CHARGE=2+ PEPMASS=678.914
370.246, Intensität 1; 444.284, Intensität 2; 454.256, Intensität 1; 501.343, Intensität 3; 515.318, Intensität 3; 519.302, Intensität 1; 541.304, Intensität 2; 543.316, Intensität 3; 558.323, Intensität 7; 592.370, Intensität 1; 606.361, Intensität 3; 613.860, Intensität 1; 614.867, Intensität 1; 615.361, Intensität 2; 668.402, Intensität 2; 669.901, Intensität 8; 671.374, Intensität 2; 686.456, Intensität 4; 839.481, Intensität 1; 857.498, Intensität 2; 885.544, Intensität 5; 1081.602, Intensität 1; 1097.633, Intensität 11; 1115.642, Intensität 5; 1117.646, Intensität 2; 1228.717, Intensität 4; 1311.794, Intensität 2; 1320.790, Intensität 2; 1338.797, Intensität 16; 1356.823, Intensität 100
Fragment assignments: 370.25 y3-H2O, 501.34 y4, 515.32 a5, 543.32 b5, 558.32 y10++, 606.36 y11-NH3++, 614.87 y11++, 669.90 precursor-H2O++, 671.37 b7, 686.46 y5, 885.54 y8, 1097.63 b10, 1115.64 y10, 1228.72 y11, 1356.82 precursor
Top hit: KLTEAGAK[+57.0215]IQIK (very likely, 90%)
PTMs: carbamidomethylation on K8 | Calculated monoisotopic mass: 1355.8137 Da | Bonds covered: 7 of 11 | Observed mass: 1355.813 Da

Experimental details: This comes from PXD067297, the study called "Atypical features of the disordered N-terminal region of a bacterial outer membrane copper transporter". Biological source: Caulobacter vibrioides NA1000. Sample conditions: strain: NA1000; medium: PYE. The peptides result from digestion with trypsin. The data come from timsTOF Pro.